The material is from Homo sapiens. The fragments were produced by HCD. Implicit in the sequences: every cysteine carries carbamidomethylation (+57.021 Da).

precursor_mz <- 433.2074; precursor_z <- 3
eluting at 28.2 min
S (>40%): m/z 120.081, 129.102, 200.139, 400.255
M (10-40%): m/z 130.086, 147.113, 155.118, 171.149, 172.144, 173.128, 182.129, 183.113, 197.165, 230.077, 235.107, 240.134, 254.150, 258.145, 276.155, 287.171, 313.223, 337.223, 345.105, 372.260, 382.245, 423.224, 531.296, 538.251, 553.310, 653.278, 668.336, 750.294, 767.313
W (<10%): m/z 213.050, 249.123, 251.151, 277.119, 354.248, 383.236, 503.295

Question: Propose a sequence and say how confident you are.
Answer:
1. KASLMNDDFEK: almost certain

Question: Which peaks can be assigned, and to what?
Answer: 120.081 = immonium F | 129.102 = y1-H2O | 130.086 = y1-NH3 | 147.113 = y1 | 172.144 = a2 | 182.129 = b2-H2O | 183.113 = b2-NH3 | 200.139 = b2 | 230.077 = internal-ND | 249.123 = internal-FE-CO | 258.145 = y2-H2O | 276.155 = y2 | 277.119 = internal-FE | 287.171 = b3 | 345.105 = internal-NDD | 372.260 = a4 | 382.245 = b4-H2O | 400.255 = b4 | 423.224 = y3 | 531.296 = b5 | 538.251 = y4 | 653.278 = y5 | 750.294 = y6-NH3 | 767.313 = y6

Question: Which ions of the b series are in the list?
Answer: b2, b3, b4 and b5.

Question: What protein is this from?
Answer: Protein kinase C and casein kinase substrate in neurons protein 2 (PACSIN2, Q9UNF0), residues 101 to 111.